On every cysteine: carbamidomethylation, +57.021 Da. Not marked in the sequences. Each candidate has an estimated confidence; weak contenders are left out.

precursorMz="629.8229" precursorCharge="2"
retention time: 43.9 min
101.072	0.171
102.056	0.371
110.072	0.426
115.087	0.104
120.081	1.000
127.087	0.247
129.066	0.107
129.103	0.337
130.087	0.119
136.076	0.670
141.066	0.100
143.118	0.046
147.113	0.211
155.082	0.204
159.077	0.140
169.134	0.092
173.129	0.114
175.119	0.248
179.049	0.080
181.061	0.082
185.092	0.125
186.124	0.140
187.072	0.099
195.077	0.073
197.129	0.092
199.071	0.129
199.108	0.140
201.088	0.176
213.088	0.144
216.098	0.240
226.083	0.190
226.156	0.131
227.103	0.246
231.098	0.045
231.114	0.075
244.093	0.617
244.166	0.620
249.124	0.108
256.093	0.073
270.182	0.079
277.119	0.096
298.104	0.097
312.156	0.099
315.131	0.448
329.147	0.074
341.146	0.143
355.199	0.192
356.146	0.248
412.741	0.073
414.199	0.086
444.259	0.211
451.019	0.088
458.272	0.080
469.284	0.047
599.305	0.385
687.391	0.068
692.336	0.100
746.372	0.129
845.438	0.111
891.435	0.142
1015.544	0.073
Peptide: NEAVVFPEEPK - 99%
Modifications: none
Molecular formula: C57H87N13O19
Calculated mass: 1257.6241 Da
Mass error: +5.7 ppm
Share of listed intensity explained: 50%
Bond coverage: 7 of 10
From protein: calcium/calmodulin-dependent protein kinase (CAMKK1, A0A9L0R5V0)
Location: 410-420
Observed mass: 1257.631 Da
Ions assigned:
120.081  imm(F)
244.166  y2
244.093  b2
315.131  b3
599.305  y5
102.056  imm(E)
129.103  y1-H2O
356.146  int(PEE)
216.098  a2
147.113  y1
355.199  y3-H2O
226.083  b2-H2O
226.156  y2-H2O
746.372  y6
130.087  y1-NH3
845.438  y7
298.104  b3-NH3
414.199  b4
270.182  int(AVV)
1015.544  y9

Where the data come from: Material from Equus caballus was analysed. Conditions of this sample: material: synovial fluid; extract: ProteoMiner depleted. The peptides come from proteins digested with trypsin. MS used: Q Exactive.